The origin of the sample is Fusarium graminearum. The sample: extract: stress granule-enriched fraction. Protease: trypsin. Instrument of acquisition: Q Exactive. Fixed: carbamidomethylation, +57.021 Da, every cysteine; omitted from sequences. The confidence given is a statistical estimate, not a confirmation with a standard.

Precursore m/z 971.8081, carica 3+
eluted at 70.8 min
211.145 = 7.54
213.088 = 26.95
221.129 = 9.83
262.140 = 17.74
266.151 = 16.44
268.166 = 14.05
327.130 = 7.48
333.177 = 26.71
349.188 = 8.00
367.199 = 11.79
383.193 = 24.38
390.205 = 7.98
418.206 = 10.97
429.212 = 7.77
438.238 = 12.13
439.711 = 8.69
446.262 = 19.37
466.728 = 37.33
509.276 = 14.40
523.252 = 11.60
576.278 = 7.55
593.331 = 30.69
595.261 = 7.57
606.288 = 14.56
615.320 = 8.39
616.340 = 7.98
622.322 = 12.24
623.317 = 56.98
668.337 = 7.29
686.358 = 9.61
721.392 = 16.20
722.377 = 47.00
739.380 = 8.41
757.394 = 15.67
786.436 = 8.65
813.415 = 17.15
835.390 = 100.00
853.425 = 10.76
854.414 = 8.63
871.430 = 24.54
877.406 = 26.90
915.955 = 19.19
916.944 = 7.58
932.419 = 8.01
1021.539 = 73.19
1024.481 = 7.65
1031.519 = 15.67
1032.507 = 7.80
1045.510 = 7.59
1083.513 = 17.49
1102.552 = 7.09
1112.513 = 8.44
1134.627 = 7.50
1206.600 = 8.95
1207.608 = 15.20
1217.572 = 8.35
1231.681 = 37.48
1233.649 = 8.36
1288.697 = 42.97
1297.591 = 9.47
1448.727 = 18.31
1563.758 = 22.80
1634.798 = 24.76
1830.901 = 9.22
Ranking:
* FTPPATAANPDPVADCGPIWIEFLADK (confidence 0.99)
Molecular formula: C134H197N31O40S
Monoisotopic mass: 2912.4055 Da
Intensity explained: 56%
Bond coverage: 17 of 26
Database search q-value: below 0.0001
Protein: DNA-directed RNA polymerases I, II, and III subunit RPABC1 (FUG_LOCUS462798, A0A2H3G3N8)
Protein's organism: Gibberella zeae
Neutral mass: 2912.402 Da
Peak identities:
- 211.145: PI internal
- 221.129: a2
- 262.140: y2
- 266.151: PPA internal
- 268.166: PVA internal
- 333.177: y3
- 367.199: TPPA internal
- 383.193: DPVA internal
- 390.205: IEF internal
- 429.212: WIE internal
- 438.238: PPATA internal
- 446.262: y4
- 509.276: PPATAA internal
- 593.331: y5
- 615.320: b6
- 616.340: y10^2+
- 668.337: b7-H2O
- 686.358: b7
- 722.377: y6
- 739.380: b8-H2O
- 757.394: b8
- 853.425: b9-H2O
- 854.414: b9-NH3
- 871.430: b9
- 915.955: y16^2+
- 1021.539: y8
- 1083.513: b11
- 1134.627: y9
- 1231.681: y10
- 1288.697: y11
- 1448.727: y12
- 1563.758: y13
- 1634.798: y14
- 1830.901: y16
Likely also present: DPNPVVVLENELMYGQSFPM(+15.99)SEAAQK (3+), giving b2 213.088, b3 327.130, b5 523.252, b6 622.322, b7 721.392, y8 877.406, y9 1024.481, b11 1206.600